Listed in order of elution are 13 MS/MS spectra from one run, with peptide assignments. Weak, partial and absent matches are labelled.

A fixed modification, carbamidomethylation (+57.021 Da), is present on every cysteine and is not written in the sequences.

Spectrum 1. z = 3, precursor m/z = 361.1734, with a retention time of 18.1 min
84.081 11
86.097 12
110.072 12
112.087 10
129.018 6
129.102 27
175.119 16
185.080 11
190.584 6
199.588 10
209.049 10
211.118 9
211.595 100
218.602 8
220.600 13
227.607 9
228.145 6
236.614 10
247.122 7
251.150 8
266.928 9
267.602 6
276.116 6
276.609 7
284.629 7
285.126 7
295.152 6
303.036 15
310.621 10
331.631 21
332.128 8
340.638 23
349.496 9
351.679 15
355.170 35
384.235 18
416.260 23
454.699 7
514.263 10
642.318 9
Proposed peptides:
1) GVAREDIQR + a calcium ion in place of two protons (+37.947 Da) (site open) (0.90)
Protein match: Elongation factor Tu (tuf, A0ABN3ZL50)
Taxon: Bacillus atrophaeus
Interpreted peaks: 175.119: y1 +R | 416.260: y3 +IQ | 285.126: y4 2+ +D(+37.95) | 384.235: b4 | 276.116: y4-H2O 2+ | 276.609: y4-NH3 2+ | 340.638: y5-H2O 2+ | 454.699: y7-NH3 2+ | 129.102: a2 | 355.170: parent-H2O 3+ | 86.097: immonium L/I | 112.087: immonium R-NH3

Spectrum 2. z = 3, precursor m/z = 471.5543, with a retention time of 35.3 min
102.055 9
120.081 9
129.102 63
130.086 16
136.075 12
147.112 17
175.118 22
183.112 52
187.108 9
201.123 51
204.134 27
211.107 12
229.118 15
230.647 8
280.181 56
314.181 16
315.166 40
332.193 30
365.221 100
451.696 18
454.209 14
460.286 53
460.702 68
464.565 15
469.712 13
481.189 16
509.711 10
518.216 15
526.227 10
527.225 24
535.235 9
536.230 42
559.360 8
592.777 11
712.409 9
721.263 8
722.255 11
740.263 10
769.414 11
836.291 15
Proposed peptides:
1) EVIDEEDVKQGK with an aluminium ion in place of three protons (+23.958 Da); the site is not settled (0.90)
Protein match: Metalloprotease (BATR1942_06230, A0ABM5LWT2)
Taxon: Bacillus atrophaeus
Interpreted peaks: 147.112: y1 +K | 204.134: y2 +G | 332.193: y3 +Q | 460.286: y4 +K | 230.647: y4 2+ | 559.360: y5 +V | 280.181: y5 2+ | 536.230: y9 2+ | 592.777: y10 2+ +I | 229.118: b2 +EV | 481.189: b4 +ID(+23.96) | 129.102: y1-H2O | 130.086: y1-NH3 | 187.108: y2-NH3 | 314.181: y3-H2O | 315.166: y3-NH3 | 527.225: y9-H2O 2+ | 211.107: b2-H2O | 721.263: b6-H2O | 836.291: b7-H2O | 102.055: a1 | 201.123: a2

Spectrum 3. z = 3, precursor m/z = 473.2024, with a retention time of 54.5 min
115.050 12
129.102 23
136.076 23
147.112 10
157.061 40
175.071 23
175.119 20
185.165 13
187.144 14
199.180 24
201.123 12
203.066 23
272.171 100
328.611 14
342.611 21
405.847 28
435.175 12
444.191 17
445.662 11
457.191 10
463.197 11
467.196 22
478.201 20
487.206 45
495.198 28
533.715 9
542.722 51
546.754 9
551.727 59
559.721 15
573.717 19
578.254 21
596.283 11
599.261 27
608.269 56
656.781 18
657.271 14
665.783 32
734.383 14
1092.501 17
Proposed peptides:
1) SDIESNAYVEPR + a calcium ion in place of two protons (+37.947 Da) (site open) (0.90)
Protein match: Spore peptidoglycan hydrolase (BATR1942_18690, A0ABN3ZFU9)
Taxon: Bacillus atrophaeus
Interpreted peaks: 175.119: y1 +R | 272.171: y2 +P | 734.383: y6 | 551.727: y9 2+ +E(+37.95)SN | 608.269: y10 2+ +I | 405.847: y10 3+ | 665.783: y11 2+ +D | 444.191: y11 3+ | 203.066: b2 +SD | 542.722: y9-H2O 2+ | 599.261: y10-H2O 2+ | 656.781: y11-H2O 2+ | 657.271: y11-NH3 2+ | 175.071: a2 | 467.196: parent-H2O 3+ | 136.076: immonium Y

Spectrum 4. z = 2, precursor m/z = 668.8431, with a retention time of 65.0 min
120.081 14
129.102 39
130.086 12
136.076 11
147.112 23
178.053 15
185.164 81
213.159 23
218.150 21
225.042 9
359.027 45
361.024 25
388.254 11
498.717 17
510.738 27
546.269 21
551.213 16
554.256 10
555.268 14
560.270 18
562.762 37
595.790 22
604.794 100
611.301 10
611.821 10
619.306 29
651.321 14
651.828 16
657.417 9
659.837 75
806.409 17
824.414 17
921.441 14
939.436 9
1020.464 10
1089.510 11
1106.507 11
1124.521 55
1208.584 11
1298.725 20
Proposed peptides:
1) VIGQDEAVVAVAK + a calcium ion in place of two protons (+37.947 Da) (site open) (0.90)
Protein match: ClpC (BATR1942_19040, A0ABN3ZFB9)
Taxon: Bacillus atrophaeus
Interpreted peaks: 147.112: y1 +K | 218.150: y2 +A | 388.254: y4 +AV | 824.414: y8 | 939.436: y9 +D | 1124.521: y11 +GQ | 562.762: y11 2+ | 619.306: y12 2+ +I | 213.159: b2 +VI | 1020.464: b10 | 129.102: y1-H2O | 130.086: y1-NH3 | 806.409: y8-H2O | 921.441: y9-H2O | 1106.507: y11-H2O | 554.256: y11-NH3 2+ | 185.164: a2 | 659.837: parent-H2O 2+

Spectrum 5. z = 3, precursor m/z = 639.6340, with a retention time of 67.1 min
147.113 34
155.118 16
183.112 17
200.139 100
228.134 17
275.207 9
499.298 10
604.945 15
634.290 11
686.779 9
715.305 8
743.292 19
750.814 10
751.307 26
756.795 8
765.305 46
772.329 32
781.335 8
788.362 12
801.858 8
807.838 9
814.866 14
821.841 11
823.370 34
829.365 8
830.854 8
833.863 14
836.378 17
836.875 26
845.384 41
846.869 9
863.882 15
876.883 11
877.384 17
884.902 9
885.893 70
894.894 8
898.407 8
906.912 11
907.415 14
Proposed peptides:
1) NINMTMINNTNTELKK plus a calcium ion in place of two protons (+37.947 Da), site not determined (0.40)
Interpreted peaks: 147.113: y1 +K | 275.207: y2 +K | 788.362: y13 2+ | 845.384: y14 2+ +N | 228.134: b2 +NI | 885.893: b15 2+ | 836.378: y14-H2O 2+ | 836.875: y14-NH3 2+ | 876.883: b15-H2O 2+ | 877.384: b15-NH3 2+ | 200.139: a2

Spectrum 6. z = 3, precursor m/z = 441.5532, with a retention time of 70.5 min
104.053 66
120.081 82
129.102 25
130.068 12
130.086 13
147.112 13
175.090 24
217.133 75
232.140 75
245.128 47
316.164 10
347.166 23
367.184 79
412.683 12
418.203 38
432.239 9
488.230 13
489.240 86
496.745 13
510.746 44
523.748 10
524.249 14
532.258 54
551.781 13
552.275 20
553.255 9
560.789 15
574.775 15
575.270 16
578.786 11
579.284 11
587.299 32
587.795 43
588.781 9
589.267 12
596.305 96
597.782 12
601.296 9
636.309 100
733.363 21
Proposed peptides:
1) MAQELQIPVQK with a calcium ion in place of two protons (+37.947 Da); the site is not settled (0.35)
Interpreted peaks: 147.112: y1 +K | 560.789: y9 2+ | 596.305: y10 2+ +A | 129.102: y1-H2O | 130.086: y1-NH3 | 551.781: y9-H2O 2+ | 552.275: y9-NH3 2+ | 587.299: y10-H2O 2+ | 587.795: y10-NH3 2+ | 175.090: a2 | 104.053: immonium M

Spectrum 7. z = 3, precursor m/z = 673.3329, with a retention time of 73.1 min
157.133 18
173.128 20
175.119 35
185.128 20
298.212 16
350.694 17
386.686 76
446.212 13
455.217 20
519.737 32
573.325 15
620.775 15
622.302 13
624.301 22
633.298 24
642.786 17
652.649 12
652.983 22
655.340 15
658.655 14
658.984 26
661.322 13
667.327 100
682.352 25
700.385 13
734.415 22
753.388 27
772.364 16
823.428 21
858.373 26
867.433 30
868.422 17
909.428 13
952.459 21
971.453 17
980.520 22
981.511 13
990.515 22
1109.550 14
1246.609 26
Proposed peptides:
1) ALILHADHELNASTFTAR plus a potassium ion in place of a proton (+37.956 Da), site not determined (0.90)
Protein match: Citrate synthase (BATR1942_12355, A0ABM5LZZ4)
Taxon: Bacillus atrophaeus
Interpreted peaks: 175.119: y1 +R | 682.352: y6 | 753.388: y7 +A | 867.433: y8 +N | 980.520: y9 +L | 1109.550: y10 +E | 1246.609: y11 +H | 185.128: b2 +AL | 298.212: b3 +I | 772.364: b7 | 386.686: b7 2+ | 909.428: b8 +H | 455.217: b8 2+ | 519.737: b9 2+ +E | 633.298: b11 2+ +LN | 446.212: b8-H2O 2+ | 624.301: b11-H2O 2+ | 157.133: a2 | 667.327: parent-H2O 3+

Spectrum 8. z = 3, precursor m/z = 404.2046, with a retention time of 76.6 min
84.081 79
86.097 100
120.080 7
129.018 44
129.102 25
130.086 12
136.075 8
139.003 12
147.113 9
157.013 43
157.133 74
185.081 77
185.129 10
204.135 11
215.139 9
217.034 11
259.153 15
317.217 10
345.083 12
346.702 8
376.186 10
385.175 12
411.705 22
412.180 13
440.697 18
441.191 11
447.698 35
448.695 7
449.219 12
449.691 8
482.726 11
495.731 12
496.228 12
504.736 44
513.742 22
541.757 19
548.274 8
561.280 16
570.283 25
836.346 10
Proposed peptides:
1) ALEVATGVDLGK with a calcium ion in place of two protons (+37.947 Da) (unlocalised) (0.90)
Protein match: Manganese (Mn) catalase (BATR1942_04810, A0ABM5LVJ7)
Taxon: Bacillus atrophaeus
Interpreted peaks: 147.113: y1 +K | 204.135: y2 +G | 317.217: y3 +L | 449.219: y9 2+ | 513.742: y10 2+ +E | 570.283: y11 2+ +L | 185.129: b2 +AL | 129.102: y1-H2O | 130.086: y1-NH3 | 504.736: y10-H2O 2+ | 561.280: y11-H2O 2+ | 157.133: a2 | 84.081: immonium K-NH3 | 86.097: immonium L/I

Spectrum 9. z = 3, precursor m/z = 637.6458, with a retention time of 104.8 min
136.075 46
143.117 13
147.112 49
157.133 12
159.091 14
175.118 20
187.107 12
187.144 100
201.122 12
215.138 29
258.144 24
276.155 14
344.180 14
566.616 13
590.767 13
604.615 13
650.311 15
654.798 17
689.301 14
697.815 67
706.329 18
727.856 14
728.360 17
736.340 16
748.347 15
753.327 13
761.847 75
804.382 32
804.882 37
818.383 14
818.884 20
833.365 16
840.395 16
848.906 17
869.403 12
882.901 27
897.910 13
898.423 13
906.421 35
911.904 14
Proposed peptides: unknown

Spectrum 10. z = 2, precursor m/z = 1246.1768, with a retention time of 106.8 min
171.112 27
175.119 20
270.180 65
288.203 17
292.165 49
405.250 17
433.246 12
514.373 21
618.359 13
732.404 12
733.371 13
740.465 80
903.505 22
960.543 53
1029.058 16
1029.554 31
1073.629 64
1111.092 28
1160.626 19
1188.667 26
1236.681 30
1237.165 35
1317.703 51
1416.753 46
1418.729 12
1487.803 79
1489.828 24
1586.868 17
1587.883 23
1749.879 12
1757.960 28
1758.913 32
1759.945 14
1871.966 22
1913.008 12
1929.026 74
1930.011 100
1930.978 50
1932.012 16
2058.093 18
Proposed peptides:
1) AVVYKGNGNVAVEDIGYPELILR isolated at M+2 (0.98)
Theoretical neutral mass: 2488.3326 Da
Protein match: Dehydrogenase (BATR1942_18190, A0ABM5M369)
Taxon: Bacillus atrophaeus
Interpreted peaks: 175.119: y1 +R | 288.203: y2 +L | 514.373: y4 +LI | 740.465: y6 +PE | 960.543: y8 +GY | 1073.629: y9 +I | 1188.667: y10 +D | 1317.703: y11 +E | 1416.753: y12 +V | 1487.803: y13 +A | 1586.868: y14 +V | 1757.960: y16 +GN | 1871.966: y17 +N | 1929.026: y18 +G | 1029.058: y19 2+ +K | 171.112: b2 +AV | 270.180: b3 +V | 433.246: b4 +Y | 618.359: b6 +KG | 732.404: b7 +N | 1749.879: b17 | 405.250: a4 | 1236.681: parent-NH3 2+ | 292.165: YK internal | 1029.554: y19 2+ 13C | 1587.883: y14 13C

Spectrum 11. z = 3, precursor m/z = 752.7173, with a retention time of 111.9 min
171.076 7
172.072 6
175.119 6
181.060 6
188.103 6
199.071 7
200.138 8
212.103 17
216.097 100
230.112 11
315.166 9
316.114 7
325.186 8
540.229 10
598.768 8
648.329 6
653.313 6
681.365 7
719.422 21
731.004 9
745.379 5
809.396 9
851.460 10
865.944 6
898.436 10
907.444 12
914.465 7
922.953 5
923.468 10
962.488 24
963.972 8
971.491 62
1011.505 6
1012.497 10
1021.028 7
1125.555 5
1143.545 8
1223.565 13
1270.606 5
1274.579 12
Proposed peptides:
1) TNVPNIYAIGDIIDGPPLAHK with a calcium ion in place of two protons (+37.947 Da); the site is not settled (0.40)
Interpreted peaks: 719.422: y7 | 1270.606: y12 | 809.396: y15 2+ +YAI | 865.944: y16 2+ +I | 922.953: y17 2+ +N | 971.491: y18 2+ +P | 1021.028: y19 2+ +V | 216.097: b2 +TN | 315.166: b3 +V | 962.488: y18-H2O 2+ | 1012.497: y19-NH3 2+ | 199.071: b2-NH3 | 188.103: a2 | 212.103: PN internal | 325.186: PNI internal

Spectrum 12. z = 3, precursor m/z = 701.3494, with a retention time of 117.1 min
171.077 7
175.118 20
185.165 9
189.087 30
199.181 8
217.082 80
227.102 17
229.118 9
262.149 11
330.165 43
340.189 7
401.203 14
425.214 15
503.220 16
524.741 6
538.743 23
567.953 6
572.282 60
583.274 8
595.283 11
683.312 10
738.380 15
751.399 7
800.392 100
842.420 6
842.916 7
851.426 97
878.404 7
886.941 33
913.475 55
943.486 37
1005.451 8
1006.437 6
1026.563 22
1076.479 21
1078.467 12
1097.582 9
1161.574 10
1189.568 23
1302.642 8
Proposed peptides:
1) SELAPEINEALIVEFYSR with a sodium ion in place of a proton (+21.982 Da) (unlocalised) (0.90)
Protein match: Small ribosomal subunit protein uS4 (rpsD, A0ABM5LZZ5)
Taxon: Bacillus atrophaeus
Interpreted peaks: 175.118: y1 +R | 262.149: y2 +S | 425.214: y3 +Y | 572.282: y4 +F | 800.392: y6 +VE | 913.475: y7 +I | 1026.563: y8 +L | 851.426: y14 2+ | 886.941: y15 2+ +A | 943.486: y16 2+ +L | 217.082: b2 +SE | 330.165: b3 +L | 401.203: b4 +A | 1005.451: b9 | 1076.479: b10 +A | 1189.568: b11 +L | 1302.642: b12 +I | 683.312: y5-H2O | 842.420: y14-H2O 2+ | 842.916: y14-NH3 2+ | 189.087: a2 | 1161.574: a11 | 229.118: VE internal

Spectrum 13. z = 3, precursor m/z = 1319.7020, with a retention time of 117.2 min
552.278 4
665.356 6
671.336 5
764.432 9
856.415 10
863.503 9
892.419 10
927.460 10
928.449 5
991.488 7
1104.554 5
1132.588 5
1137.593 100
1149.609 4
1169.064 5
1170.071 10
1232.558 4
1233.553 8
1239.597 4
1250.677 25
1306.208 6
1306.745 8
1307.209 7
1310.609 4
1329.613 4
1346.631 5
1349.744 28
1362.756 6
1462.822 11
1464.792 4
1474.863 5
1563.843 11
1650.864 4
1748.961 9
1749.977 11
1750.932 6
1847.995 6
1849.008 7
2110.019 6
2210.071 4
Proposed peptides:
1) TTVNEITETNEIPNPDKLVVGQTIVIPIAGQFYDVK isolated at M+1 (0.50)
2) TTVN(+0.98)EITETNEIPNPDKLVVGQTIVIPIAGQFYDVK (0.20)
3) TTVNEITETN(+0.98)EIPNPDKLVVGQTIVIPIAGQFYDVK (0.15)
Protein match: Spore peptidoglycan hydrolase (BATR1942_18690, A0ABN3ZFU9)
Taxon: Bacillus atrophaeus
Interpreted peaks (first sequence): 671.336: y5 | 856.415: y7 +GQ | 927.460: y8 +A | 1137.593: y10 +PI | 1250.677: y11 +I | 1349.744: y12 +V | 1462.822: y13 +I | 1563.843: y14 +T | 1748.961: y16 +GQ | 1847.995: y17 +V | 1306.208: y24 2+ | 1362.756: y25 2+ +I | 1232.558: b11 | 1104.554: b20 2+ | 552.278: PNPDK internal | 665.356: PNPDKL internal | 1233.553: b11 13C | 1749.977: y16 13C | 1849.008: y17 13C

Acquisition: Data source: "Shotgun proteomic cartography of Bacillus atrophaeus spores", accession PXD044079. Source organism: Bacillus atrophaeus ATCC 9372. Recorded for this sample: strain: ATCC 9372; material: spores; extract: SDS-PAGE single band, trypsin digest. Proteolysis was carried out with trypsin. Instrument used: Q Exactive HF.